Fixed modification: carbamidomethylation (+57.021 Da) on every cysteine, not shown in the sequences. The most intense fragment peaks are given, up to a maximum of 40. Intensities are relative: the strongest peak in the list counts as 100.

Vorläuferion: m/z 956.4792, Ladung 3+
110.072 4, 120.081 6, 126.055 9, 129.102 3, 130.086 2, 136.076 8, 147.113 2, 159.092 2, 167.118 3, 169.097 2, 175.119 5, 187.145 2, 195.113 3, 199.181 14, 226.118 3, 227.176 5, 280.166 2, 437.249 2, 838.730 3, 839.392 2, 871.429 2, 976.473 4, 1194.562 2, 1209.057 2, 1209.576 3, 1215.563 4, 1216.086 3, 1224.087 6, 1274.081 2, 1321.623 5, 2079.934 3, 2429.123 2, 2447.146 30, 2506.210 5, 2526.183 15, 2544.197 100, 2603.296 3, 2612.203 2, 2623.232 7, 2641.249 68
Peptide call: LIPPPSALFGFSHLYGGVPGGQAEYVR with a calcium ion in place of two protons (+37.947 Da) (unlocalised)
Match confidence: about even, 40%
Could also be: none
Precursor neutral mass: 2866.416 Da
Explained peaks: 110.07: imm(H); 120.08: imm(F); 136.08: imm(Y); 167.12: internal PP-CO; 175.12: y1; 195.11: internal PP; 199.18: a2; 227.18: b2; 437.25: y3; 1215.56: y23-NH3^2+; 1216.09: b24^2+; 1224.09: y23^2+; 2429.12: y23-H2O; 2447.15: y23; 2526.18: y24-H2O; 2544.20: y24; 2623.23: y25-H2O; 2641.25: y25

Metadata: The protein sample was treated with trypsin for digestion. Data acquired on Q Exactive. Note that fragments of known charge are reported as if singly charged.